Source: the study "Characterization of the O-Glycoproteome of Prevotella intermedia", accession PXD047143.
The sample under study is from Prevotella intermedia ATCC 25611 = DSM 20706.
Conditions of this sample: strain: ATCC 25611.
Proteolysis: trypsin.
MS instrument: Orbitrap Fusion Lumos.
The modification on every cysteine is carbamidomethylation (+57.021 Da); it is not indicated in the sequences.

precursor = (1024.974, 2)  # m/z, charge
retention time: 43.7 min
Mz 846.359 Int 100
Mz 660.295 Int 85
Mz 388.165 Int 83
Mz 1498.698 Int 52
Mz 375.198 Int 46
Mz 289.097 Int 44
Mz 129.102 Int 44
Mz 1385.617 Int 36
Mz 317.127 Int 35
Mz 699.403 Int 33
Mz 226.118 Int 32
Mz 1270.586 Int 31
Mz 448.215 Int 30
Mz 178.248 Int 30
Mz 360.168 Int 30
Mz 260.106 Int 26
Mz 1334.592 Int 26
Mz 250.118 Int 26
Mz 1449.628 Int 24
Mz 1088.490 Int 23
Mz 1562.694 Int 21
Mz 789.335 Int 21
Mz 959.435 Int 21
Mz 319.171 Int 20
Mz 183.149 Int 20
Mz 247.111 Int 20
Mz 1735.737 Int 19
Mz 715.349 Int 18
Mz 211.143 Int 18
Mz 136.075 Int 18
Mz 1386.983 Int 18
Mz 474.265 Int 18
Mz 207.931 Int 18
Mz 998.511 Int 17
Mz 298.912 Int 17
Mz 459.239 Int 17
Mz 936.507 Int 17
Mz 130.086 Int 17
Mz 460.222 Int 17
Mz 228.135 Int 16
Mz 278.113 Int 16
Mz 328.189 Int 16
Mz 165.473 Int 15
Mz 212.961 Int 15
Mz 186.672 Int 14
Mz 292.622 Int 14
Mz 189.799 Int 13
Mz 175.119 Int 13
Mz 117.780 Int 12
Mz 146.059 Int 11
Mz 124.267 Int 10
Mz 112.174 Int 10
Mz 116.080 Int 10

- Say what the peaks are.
  y1 +R (175.119), y3 +SG (319.171), y4 +E (448.215), y6 +PD (660.295), y7 +E (789.335), y8 +G (846.359), y9 +L (959.435), y10 +E (1088.490), y12 +VM[Oxidation] (1334.592), y13 +D (1449.628), y14 +L (1562.694), b2 +VC (260.106), b3 +G (317.127), b4 +A (388.165), b7 +VLD (715.349), y12-CH4SO (1270.586), y13-CH4SO (1385.617), y14-CH4SO (1498.698), a4 (360.168), int. GAV (228.135), int. CGA (289.097), int. VLD (328.189)

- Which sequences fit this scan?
  VCGAVLDVM[Oxidation]ELGEPDESGR
How sure: fairly confident

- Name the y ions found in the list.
  y1, y3, y4, y6, y7, y8, y9, y10, y12, y13 and y14.

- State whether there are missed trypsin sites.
  Count: 0.

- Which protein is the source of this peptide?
  Glutamate synthase (NADPH), homotetrameric (gltA, A0A2M8M717), residues 675 to 693; the same sequence is also encoded elsewhere (other genes: 3).

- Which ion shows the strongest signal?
  m/z 846.359 represents y8, namely the last 8 residues (GEPDESGR), charge 1+.